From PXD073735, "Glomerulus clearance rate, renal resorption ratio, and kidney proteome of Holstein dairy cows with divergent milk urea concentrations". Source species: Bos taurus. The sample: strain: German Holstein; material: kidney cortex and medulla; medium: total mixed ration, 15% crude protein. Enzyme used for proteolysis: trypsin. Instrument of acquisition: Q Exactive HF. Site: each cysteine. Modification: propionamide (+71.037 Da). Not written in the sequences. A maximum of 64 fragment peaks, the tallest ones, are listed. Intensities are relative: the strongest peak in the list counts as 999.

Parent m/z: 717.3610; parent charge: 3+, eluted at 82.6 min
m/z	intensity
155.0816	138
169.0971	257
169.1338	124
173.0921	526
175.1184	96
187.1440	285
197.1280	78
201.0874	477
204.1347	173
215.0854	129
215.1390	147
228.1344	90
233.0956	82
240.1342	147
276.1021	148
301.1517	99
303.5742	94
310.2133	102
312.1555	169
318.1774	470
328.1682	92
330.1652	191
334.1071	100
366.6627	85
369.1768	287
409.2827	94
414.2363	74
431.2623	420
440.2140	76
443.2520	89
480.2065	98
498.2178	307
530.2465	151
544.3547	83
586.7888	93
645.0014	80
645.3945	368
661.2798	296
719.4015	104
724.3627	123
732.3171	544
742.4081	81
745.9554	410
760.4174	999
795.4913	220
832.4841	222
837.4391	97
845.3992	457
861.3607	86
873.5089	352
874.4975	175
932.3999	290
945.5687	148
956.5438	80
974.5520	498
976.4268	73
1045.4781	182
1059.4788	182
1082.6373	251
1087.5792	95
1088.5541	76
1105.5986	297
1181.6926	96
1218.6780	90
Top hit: AEPAAEEYALMTIDTIINGK
Probability correct: 0.99
PTMs: none
Intensity explained: 64%
Bond coverage: 13 of 19
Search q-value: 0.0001
Source protein: Glutamate--cysteine ligase (GCLC, A0A3Q1MN33)
Protein's organism: Bos taurus
Labelled peaks: 169.0971: int. PA, 173.0921: a2, 187.1440: int. TI-CO, 197.1280: int. TI-H2O, 201.0874: b2, 204.1347: y2, 215.0854: int. MT-H2O, 215.1390: int. TI, 228.1344: int. IN, 233.0956: int. MT, 240.1342: int. PAA, 301.1517: y3-NH3, 312.1555: int. TID-H2O, 318.1774: y3, 330.1652: int. TID, 369.1768: b4, 414.2363: y4-NH3, 431.2623: y4, 440.2140: b5, 443.2520: int. IDTI, 498.2178: int. PAAEE, 645.3945: y6, 661.2798: int. PAAEEY, 742.4081: y7-H2O, 760.4174: y7, 861.3607: b8, 873.5089: y8, 932.3999: b9, 956.5438: y9-H2O, 974.5520: y9, 1045.4781: b10, 1087.5792: y10-H2O, 1105.5986: y10, 1218.6780: y11